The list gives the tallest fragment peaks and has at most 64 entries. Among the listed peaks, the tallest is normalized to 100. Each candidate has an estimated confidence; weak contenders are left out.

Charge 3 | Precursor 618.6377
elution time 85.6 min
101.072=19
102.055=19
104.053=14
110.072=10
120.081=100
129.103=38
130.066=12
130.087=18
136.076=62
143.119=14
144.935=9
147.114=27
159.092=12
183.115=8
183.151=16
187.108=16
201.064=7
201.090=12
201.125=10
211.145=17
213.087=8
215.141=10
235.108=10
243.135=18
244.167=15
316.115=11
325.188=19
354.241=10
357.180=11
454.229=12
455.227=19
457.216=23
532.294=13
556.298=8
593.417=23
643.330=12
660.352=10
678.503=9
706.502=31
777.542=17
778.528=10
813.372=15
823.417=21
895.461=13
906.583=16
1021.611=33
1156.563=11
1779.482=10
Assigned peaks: [(147.114, "y1"), (532.294, "y4"), (660.352, "y5"), (823.417, "y6"), (1156.563, "y9"), (243.135, "b2"), (357.180, "b3"), (454.229, "b4"), (813.372, "b7"), (129.103, "y1-H2O"), (130.087, "y1-NH3"), (201.125, "y2-NH3"), (643.330, "y5-NH3"), (215.141, "a2"), (183.151, "int(PL-CO)"), (211.145, "int(PL)"), (235.108, "int(AY)"), (325.188, "int(NPL)"), (457.216, "int(PLMD)"), (101.072, "Imm-Q"), (102.055, "Imm-E"), (104.053, "Imm-M"), (120.081, "Imm-F"), (136.076, "Imm-Y"), (159.092, "Imm-W")]
Proposed peptide: IENPLMDFAYQQWAK (almost certain)
Bond coverage: 9 of 14; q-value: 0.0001; Protein match: 2-methoxy-6-polyprenyl-1,4-benzoquinol methylase, mitochondrial (COQ5, P49017); Location: 231-245

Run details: Source organism: Saccharomyces cerevisiae. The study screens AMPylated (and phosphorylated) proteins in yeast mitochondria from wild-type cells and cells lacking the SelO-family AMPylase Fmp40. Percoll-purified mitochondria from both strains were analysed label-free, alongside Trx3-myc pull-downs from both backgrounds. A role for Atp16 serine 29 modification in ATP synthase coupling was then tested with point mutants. Sample conditions: material: mitochondria; genotype: wild type; method: Orbitrap Exploris 480, DDA positive mode. The digesting enzyme was trypsin. Fragmentation by HCD.